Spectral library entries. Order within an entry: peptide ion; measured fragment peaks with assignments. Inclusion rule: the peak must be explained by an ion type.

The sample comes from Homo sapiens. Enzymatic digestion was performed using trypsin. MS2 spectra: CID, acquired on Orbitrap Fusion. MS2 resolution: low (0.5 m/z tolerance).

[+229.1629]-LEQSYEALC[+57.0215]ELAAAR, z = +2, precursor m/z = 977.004
<peaks>
[343.20,50%] (b1)
[472.29,88%] (b2)
[501.22,46%] (y5)
[600.24,30%] (b3)
[687.37,88%] (b4)
[790.17,36%] (y7)
[832.34,22%] (b5-H2O)
[850.45,35%] (b5)
[903.42,40%] (y8)
[968.14,80%] (precursor-H2O^2)
[979.48,46%] (b6)
[1050.40,67%] (b7)
[1103.51,43%] (y10)
[1104.48,22%] (y10 isotope)
[1163.50,67%] (b8)
[1266.49,58%] (y11)
[1267.55,25%] (y11 isotope)
[1323.57,45%] (b9)
[1353.54,94%] (y12)
[1452.66,68%] (b10)
[1481.63,95%] (y13)
[1565.67,40%] (b11)
[1610.71,100%] (y14)
[1636.69,45%] (b12)
[1707.80,30%] (b13)
</peaks>
Confidence in the match: near certain